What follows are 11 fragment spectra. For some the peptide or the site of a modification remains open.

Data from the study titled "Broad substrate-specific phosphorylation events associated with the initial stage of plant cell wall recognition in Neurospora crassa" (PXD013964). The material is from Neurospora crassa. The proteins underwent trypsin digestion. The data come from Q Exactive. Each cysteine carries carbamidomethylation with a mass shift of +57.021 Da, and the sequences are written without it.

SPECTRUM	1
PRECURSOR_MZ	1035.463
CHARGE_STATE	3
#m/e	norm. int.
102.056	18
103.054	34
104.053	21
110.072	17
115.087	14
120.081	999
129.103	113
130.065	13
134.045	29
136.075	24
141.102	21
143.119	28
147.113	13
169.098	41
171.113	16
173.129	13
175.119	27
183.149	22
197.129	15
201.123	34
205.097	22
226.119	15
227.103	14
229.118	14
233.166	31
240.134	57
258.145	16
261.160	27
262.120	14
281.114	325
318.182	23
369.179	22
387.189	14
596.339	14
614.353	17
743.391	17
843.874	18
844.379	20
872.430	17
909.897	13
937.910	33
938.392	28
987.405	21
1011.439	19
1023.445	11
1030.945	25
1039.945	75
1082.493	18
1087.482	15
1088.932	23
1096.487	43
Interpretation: none found

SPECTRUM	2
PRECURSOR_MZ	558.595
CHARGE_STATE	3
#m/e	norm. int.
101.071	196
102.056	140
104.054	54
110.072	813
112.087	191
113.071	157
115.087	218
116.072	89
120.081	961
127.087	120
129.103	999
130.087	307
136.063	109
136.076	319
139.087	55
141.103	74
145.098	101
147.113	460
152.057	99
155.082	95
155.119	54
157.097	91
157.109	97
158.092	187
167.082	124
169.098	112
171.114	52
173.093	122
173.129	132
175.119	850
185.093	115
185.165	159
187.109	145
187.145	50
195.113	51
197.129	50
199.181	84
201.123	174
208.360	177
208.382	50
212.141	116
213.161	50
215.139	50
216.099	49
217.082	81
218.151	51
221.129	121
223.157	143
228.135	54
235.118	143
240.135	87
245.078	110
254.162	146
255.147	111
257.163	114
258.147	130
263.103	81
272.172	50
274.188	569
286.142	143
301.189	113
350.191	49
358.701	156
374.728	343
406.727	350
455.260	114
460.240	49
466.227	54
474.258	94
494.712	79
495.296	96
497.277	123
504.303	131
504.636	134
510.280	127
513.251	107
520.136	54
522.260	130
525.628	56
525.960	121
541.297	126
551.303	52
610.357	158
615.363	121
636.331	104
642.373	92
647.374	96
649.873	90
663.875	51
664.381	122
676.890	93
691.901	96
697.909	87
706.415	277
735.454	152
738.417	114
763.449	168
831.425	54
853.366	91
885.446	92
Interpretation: KIS(+79.97)ADLIDFDEAEK, probability 0.70
Peak labels: 129.103 y1-H2O | 120.081 F immonium | 147.113 y1 | 130.087 y1-NH3 | 610.357 b6-H3PO4 | 102.056 E immonium | 258.147 y2-H2O | 497.277 b5-H3PO4 | 853.366 y7

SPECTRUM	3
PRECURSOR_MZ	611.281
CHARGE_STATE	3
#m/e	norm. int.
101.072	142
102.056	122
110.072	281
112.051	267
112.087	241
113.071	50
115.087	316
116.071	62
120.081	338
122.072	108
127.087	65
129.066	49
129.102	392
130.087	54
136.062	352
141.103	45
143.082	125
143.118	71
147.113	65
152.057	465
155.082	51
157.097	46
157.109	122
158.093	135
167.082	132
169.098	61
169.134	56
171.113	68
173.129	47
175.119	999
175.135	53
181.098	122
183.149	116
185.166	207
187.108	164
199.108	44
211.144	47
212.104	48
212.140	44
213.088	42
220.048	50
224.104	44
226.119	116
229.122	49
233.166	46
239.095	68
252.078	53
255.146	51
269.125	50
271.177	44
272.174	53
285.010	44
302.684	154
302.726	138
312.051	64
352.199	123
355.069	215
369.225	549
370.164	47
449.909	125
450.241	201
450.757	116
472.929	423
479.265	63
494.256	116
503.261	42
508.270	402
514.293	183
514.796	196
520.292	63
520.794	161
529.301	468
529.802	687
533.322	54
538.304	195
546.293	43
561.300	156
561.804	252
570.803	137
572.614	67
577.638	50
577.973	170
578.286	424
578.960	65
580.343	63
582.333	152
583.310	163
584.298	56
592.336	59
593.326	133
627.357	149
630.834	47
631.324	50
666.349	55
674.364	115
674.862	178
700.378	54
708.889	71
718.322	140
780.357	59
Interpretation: none found

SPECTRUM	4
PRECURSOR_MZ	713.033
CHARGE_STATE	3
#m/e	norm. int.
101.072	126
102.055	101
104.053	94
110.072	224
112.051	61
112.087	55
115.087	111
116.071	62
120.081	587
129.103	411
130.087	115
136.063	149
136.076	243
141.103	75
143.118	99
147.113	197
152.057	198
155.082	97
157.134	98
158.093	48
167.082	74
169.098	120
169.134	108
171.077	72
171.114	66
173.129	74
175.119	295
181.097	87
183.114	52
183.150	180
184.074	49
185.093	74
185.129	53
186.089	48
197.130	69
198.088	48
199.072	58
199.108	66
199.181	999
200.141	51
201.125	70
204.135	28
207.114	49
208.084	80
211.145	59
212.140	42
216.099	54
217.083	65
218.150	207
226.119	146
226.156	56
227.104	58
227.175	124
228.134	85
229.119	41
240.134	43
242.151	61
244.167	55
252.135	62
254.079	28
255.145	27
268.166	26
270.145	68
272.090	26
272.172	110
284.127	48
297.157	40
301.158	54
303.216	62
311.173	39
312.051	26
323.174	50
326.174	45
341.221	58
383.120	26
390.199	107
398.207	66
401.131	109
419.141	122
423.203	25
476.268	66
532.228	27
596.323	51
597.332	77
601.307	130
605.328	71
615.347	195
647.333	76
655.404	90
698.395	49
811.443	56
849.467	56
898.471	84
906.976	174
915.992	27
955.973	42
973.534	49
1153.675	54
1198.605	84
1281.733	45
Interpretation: not identified

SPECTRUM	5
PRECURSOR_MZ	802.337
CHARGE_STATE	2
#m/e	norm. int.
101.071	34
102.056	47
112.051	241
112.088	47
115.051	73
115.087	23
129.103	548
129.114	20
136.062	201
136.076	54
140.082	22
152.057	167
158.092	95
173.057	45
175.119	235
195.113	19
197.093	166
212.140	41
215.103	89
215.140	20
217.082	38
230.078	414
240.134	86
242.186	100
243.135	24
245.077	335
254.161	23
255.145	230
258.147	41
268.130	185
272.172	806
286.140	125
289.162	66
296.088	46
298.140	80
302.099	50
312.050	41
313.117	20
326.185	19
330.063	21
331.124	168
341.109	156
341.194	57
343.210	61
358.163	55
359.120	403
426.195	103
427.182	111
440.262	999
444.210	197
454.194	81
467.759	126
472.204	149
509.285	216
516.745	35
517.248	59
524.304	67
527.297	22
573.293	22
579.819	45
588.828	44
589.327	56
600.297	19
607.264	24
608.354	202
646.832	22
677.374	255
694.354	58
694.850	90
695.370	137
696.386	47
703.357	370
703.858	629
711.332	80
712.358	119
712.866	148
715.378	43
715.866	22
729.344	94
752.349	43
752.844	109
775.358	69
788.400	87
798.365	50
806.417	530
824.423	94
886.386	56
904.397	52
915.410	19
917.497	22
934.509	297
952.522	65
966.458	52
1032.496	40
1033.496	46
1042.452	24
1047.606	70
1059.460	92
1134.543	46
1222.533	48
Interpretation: NDHLPRPS(+79.97)S(+79.97)PAPR, probability 0.35
Peak labels: 440.262 y4 | 272.172 y2 | 230.078 b2 | 175.119 y1 | 255.145 y2-NH3 | 509.285 y5-H3PO4 | 158.092 y1-NH3 | 343.210 y3 | 112.088 R-NH3 immonium | 607.264 y5 | 254.161 y2-H2O | 129.114 R immonium | 326.185 y3-NH3

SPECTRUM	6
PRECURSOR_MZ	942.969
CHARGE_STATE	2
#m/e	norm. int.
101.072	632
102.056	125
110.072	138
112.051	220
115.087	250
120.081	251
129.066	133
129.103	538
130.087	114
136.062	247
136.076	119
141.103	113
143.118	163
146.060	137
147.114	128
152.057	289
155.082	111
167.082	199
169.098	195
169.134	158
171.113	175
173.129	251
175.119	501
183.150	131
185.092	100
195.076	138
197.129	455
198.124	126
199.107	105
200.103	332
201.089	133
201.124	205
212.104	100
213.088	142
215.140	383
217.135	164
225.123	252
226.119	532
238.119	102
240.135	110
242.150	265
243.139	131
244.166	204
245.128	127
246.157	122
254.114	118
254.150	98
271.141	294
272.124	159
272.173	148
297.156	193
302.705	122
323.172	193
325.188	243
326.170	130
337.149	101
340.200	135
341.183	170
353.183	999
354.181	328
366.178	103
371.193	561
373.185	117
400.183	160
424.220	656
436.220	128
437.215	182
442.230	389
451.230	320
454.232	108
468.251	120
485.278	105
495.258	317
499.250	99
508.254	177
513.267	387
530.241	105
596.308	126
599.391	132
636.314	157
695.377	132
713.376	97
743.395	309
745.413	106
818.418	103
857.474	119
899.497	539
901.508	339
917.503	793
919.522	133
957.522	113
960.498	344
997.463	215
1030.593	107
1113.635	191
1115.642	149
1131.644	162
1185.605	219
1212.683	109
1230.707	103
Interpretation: no peptide assigned

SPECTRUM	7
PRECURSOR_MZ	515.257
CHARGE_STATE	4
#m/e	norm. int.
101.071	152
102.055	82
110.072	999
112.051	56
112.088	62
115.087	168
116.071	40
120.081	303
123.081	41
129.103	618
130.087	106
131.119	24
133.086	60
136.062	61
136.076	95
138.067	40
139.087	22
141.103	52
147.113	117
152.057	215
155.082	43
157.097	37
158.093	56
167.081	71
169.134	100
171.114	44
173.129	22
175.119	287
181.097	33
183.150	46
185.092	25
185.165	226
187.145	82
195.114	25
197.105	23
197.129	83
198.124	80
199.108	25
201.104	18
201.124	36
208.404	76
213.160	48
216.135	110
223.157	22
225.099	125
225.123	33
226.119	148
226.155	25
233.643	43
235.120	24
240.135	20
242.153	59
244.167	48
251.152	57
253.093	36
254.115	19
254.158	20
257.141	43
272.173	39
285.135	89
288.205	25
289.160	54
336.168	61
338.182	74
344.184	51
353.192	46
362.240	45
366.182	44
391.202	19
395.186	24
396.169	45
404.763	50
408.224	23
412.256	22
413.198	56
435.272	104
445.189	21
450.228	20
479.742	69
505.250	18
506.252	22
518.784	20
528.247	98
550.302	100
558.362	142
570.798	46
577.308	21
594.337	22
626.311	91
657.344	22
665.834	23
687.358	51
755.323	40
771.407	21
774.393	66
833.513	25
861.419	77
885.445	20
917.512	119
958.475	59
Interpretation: no confident match

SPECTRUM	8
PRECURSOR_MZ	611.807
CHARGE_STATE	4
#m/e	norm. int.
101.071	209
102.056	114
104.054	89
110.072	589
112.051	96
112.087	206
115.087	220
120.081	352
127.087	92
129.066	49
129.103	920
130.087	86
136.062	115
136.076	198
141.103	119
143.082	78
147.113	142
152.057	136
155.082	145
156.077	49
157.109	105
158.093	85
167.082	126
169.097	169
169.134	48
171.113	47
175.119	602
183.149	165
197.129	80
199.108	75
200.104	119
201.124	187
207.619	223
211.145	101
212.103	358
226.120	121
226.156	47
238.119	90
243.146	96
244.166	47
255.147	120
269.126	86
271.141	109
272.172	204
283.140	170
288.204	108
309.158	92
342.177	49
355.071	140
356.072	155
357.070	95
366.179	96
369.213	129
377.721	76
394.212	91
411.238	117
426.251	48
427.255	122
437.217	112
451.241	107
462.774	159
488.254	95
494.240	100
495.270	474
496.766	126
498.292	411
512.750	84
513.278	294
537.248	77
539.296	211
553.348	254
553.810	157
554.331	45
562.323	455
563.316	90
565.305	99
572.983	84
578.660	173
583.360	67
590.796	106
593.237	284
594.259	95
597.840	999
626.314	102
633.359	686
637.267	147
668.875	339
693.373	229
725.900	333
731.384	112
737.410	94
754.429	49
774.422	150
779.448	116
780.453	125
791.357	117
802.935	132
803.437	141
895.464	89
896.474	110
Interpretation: unknown

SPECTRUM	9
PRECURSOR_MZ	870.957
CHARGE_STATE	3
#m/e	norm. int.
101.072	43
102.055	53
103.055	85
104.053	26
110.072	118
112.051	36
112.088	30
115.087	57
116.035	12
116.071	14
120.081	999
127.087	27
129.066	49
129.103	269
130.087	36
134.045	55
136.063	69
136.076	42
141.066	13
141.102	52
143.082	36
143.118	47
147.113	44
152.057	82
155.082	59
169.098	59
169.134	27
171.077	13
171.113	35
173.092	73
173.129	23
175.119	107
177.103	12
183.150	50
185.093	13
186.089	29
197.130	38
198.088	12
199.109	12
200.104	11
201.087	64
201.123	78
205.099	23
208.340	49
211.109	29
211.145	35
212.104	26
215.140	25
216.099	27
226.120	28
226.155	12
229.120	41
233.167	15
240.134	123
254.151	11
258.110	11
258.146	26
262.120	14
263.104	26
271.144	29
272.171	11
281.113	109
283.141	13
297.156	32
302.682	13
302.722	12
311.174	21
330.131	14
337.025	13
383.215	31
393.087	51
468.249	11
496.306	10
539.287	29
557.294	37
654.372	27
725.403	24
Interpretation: no reliable match

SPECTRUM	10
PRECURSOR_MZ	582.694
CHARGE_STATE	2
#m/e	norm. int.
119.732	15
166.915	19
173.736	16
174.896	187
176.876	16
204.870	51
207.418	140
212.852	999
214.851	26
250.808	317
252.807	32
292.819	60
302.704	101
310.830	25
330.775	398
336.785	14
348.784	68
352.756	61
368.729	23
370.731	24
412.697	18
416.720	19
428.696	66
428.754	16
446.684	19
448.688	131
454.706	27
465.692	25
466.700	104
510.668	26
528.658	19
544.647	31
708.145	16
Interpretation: unassigned

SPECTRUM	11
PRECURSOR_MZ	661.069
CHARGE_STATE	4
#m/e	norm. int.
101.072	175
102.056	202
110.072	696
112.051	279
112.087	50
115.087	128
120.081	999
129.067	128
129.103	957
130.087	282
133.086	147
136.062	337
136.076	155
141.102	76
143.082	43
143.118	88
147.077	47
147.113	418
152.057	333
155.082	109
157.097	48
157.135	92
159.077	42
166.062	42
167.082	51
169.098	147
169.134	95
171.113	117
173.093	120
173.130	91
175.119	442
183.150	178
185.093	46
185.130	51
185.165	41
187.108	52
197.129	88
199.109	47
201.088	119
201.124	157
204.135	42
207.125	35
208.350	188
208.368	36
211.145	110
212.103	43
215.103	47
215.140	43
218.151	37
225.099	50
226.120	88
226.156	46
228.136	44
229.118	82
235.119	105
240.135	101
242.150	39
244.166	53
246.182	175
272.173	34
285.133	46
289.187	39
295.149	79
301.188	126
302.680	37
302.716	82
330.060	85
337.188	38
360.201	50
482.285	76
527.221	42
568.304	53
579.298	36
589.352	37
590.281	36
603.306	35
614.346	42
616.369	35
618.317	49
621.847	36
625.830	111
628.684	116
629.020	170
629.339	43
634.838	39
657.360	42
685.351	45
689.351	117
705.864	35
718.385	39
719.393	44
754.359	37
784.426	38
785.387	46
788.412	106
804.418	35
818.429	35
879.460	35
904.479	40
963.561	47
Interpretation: unknown